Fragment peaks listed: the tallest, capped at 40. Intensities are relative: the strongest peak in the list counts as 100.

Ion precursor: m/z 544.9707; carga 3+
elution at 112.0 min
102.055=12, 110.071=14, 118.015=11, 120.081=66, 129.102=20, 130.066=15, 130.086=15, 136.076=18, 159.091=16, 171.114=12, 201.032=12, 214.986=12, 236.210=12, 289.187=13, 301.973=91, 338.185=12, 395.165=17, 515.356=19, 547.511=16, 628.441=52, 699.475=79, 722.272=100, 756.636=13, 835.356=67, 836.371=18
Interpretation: HEQPDDLVALLLAAK
Estimated confidence: 99%
Formula: C73H121N19O23 | Monoisotopic mass: 1631.8883 Da | Measured neutral mass: 1631.890 Da
Assigned peaks: 289.187: y3; 515.356: y5; 628.441: y6; 699.475: y7; 395.165: b3; 722.272: b6; 835.356: b7; 129.102: y1-H2O; 130.086: y1-NH3; 171.114: int VA; 102.055: Imm-E; 110.071: Imm-H

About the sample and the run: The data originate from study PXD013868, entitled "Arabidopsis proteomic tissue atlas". The sample material stems from Arabidopsis thaliana. The sample: strain: Columbia-0; genotype: wild type. Enzymatic digestion was performed using trypsin. Tandem mass spectra were obtained on Q Exactive HF by means of HCD fragmentation.